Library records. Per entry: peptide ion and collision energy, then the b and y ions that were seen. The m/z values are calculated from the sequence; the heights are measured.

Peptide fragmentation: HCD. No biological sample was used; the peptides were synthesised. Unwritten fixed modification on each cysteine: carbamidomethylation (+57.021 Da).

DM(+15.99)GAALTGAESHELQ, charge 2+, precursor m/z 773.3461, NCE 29
147.0764 32 y1
260.1605 10 y2
263.0696 50 b2
320.0911 91 b3
389.2031 3 y3
391.1282 66 b4
462.1653 54 b5
526.2620 23 y4
575.2494 25 b6
613.2940 30 y5
643.7695 6 b13^2+
676.2971 12 b7
700.3115 2 b14^2+
742.3366 16 y6
804.3557 2 b9
813.3737 13 y7
870.3952 67 y8
933.3982 2 b10
971.4429 100 y9
1084.5270 51 y10
1155.5641 51 y11
1226.6012 7 y12
1283.6227 30 y13
1286.5317 5 b13
1399.6158 4 b14

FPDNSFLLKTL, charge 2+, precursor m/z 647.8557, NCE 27
132.1019 6 y1
233.1496 58 y2
245.1284 12 b2
360.1554 7 b3
361.2445 41 y3
474.1983 6 b4
474.3286 16 y4
531.7845 3 b9^2+
561.2303 9 b5
574.3215 100 y10^2+
582.3084 57 b10^2+
587.4127 8 y5
708.2988 7 b6
734.4811 9 y6
821.3828 21 b7
821.5131 4 y7
934.4669 44 b8
1050.5830 27 y9
1062.5619 38 b9
1147.6357 13 y10
1163.6095 2 b10

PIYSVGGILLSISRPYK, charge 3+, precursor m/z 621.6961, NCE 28
147.1128 6 y1
211.1441 26 b2
310.1761 1 y2
374.2074 5 b3
407.2289 3 y3
425.7427 4 y7^2+
461.2395 3 b4
482.2847 6 y8^2+
538.8268 3 y9^2+
563.3300 1 y4
623.8795 3 y11^2+
650.3621 9 y5
652.3903 16 y12^2+
674.3508 6 b7
701.9245 10 y13^2+
745.4405 23 y14^2+
763.4461 8 y6
787.4349 12 b8
826.9722 100 y15^2+
850.4781 30 y7
883.5142 15 y16^2+
900.5189 7 b9
963.5622 12 y8
1013.6030 1 b10
1076.6462 8 y9
1246.7518 1 y11
1303.7732 1 y12

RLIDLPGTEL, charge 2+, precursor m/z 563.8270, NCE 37
132.1019 17 y1
261.1445 2 y2
270.1924 2 b2
354.7238 1 b6^2+
362.1922 1 y3
383.2765 5 b3
433.7584 1 b8^2+
498.3035 100 b4
516.2664 12 y5
611.3875 87 b5
629.3505 1 y6
708.4403 1 b6
765.4617 23 b7
866.5094 14 b8
995.5520 14 b9

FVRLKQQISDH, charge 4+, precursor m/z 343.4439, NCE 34
156.0768 100 y1
202.1263 1 b3^2+
236.1135 1 y4^2+
247.1441 3 b2
271.1037 22 y2
322.7158 1 b5^2+
358.1357 47 y3
375.5439 1 y9^3+
386.7451 5 b6^2+
403.2452 11 b3
408.5667 6 y10^3+
450.7743 2 b7^2+
471.2198 8 y4
516.3293 5 b4
599.2784 1 y5
644.4243 7 b5
772.4828 1 b6

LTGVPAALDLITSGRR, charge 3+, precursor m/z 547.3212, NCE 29
175.1190 1 y1
215.1390 7 b2
272.1605 3 b3
371.2289 2 b4
401.7483 3 y7^2+
459.2618 1 y8^2+
475.2736 1 y4
515.8038 1 y9^2+
551.3224 2 y10^2+
576.3212 1 y5
586.8409 2 y11^2+
635.3673 100 y12^2+
684.9016 2 y13^2+
689.4053 1 y6
713.4122 44 y14^2+
763.9361 17 y15^2+
802.4894 2 y7
917.5163 1 y8
1030.6003 1 y9
1101.6375 1 y10
1269.7274 1 y12

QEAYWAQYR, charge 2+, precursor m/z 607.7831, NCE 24
175.1190 6 y1
258.1085 25 b2
329.1456 18 b3
338.1823 14 y2
362.1823 7 y5^2+
443.7140 12 y6^2+
466.2408 25 y3
479.2325 2 y7^2+
492.2089 6 b4
537.2780 94 y4
678.2882 2 b5
723.3573 100 y5
749.3253 1 b6
877.3839 1 b7
886.4206 34 y6
957.4577 52 y7
1086.5004 6 y8

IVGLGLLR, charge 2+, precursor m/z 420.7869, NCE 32
175.1190 10 y1
213.1598 11 b2
270.1812 6 b3
286.2000 1 y5^2+
288.2030 1 y2
364.2449 1 y7^2+
383.2653 1 b4
401.2871 1 y3
440.2867 1 b5
458.3085 14 y4
553.3708 1 b6
571.3926 5 y5
628.4141 100 y6
727.4825 20 y7

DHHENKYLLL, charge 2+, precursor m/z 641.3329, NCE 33
132.1019 7 y1
245.1860 27 y2
253.0931 100 b2
381.1699 9 b6^2+
390.1520 23 b3
462.7016 26 b7^2+
515.2900 7 y8^2+
575.7856 11 b9^2+
633.2375 15 b5
761.3325 19 b6
763.4713 5 y6
924.3959 9 b7
1029.5728 15 y8
1037.4799 20 b8

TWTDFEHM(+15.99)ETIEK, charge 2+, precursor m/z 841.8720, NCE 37
147.1128 40 y1
276.1554 37 y2
288.1343 100 b2
389.1819 5 b3
389.2395 12 y3
490.2871 18 y4
504.2089 6 b4
590.2712 2 y9^2+
619.3297 18 y5
651.2773 3 b5
698.3085 3 y11^2+
766.3651 10 y6
780.3199 2 b6
903.4241 10 y7
917.3788 12 b7
1064.4142 3 b8
1179.5350 4 y9
1193.4568 3 b9
1294.5620 6 y10
1395.6096 5 y11

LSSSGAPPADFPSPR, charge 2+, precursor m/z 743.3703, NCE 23
175.1190 1 y1
201.1234 2 b2
272.1717 1 y2
288.1554 1 b3
359.2037 1 y3
375.1874 2 b4
432.2089 2 b5
443.7245 1 y8^2+
456.2565 5 y4
492.2509 67 y9^2+
503.2460 24 b6
527.7695 2 y10^2+
599.7962 2 y12^2+
600.2988 3 b7
603.3250 9 y5
643.3122 5 y13^2+
686.8282 2 y14^2+
697.3515 1 b8
718.3519 2 y6
768.3887 1 b9
789.3890 1 y7
883.4156 3 b10
886.4418 8 y8
983.4945 100 y9
1030.4840 2 b11
1054.5316 5 y10
1111.5531 7 y11
1198.5851 2 y12
1214.5688 1 b13
1285.6172 2 y13